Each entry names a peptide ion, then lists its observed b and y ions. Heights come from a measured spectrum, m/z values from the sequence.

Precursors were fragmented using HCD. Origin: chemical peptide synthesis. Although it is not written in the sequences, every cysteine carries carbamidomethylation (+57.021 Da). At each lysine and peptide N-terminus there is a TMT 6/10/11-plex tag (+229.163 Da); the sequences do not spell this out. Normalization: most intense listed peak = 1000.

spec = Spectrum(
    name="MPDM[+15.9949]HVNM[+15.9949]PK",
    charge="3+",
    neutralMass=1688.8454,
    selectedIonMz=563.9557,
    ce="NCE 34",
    mz_values=[237.168,310.686,361.211,367.707,376.276,417.241,429.196,473.328,478.730,485.771,535.752,559.288,573.290,609.269,620.364,665.328,720.326,734.407,833.475,857.385,956.453],
    intensity_values=[20,30,160,30,120,10,630,1000,240,60,300,150,600,100,110,40,320,360,50,70,10],
    ann=["y2++","y3++","b1","y4++","y1","y5++","b5++","y2","b6++","y6++","b7++","y7++","b3","b8++","y3","y9++","b4","y4","y5","b5","b6"]
)

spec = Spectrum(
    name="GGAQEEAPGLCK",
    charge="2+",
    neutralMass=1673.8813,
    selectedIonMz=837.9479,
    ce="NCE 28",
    mz_values=[287.192,344.213,376.276,415.250,536.306,543.309,649.390,672.351,706.412,801.394,803.465,872.431,874.502,969.484,1003.544,1026.505,1132.587,1139.589,1299.620,1331.683,1388.704],
    intensity_values=[80,70,250,180,250,190,40,240,50,540,1000,720,380,20,130,30,70,70,40,10,20],
    ann=["b1","b2","y1","b3","y2","b4","y3","b5","y4","b6","y5","b7","y6","b8","y7","b9","y8","b10","b11","y10","y11"]
)

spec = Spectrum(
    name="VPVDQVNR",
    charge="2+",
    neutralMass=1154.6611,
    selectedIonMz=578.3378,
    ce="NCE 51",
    mz_values=[175.119,289.162,329.239,388.230,426.291,516.289,525.360,631.316,640.387,730.384,768.445,827.437],
    intensity_values=[1000,150,990,80,70,490,150,60,360,50,40,150],
    ann=["y1","y2","b1","y3","b2","y4","b3","y5","b4","y6","b5","y7"]
)